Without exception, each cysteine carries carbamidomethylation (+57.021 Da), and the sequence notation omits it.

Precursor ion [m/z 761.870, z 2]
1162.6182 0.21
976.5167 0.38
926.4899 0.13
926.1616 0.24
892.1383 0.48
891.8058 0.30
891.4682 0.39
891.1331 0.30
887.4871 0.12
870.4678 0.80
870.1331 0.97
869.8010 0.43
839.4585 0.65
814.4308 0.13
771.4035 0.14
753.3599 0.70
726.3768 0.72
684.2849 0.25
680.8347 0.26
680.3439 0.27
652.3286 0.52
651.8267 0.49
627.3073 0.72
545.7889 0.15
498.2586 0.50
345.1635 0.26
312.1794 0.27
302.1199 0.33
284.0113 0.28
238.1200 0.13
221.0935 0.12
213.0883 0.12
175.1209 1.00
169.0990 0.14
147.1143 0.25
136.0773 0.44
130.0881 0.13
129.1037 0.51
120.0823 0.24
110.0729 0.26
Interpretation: YGPDNHLVEWHR [high]
Mods: none
Molecular formula: C69H95N21O19
Share of listed intensity explained: 51%
Bond coverage: 10 of 11
Observed mass: 1521.725 Da
Order taken from the database: P3-D4
Peak labels:
110.0729: Imm-H
136.0773: Imm-Y
175.1209: y1
213.0883: internal PD
221.0935: b2
312.1794: y2
498.2586: y3
545.7889: y8++
627.3073: y4
651.8267: y10++
652.3286: y10++ isotope
680.3439: y11++
684.2849: b6
726.3768: y5
753.3599: precursor-NH3++
839.4585: y6
976.5167: y7

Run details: Species of origin: Homo sapiens. These are HCD spectra.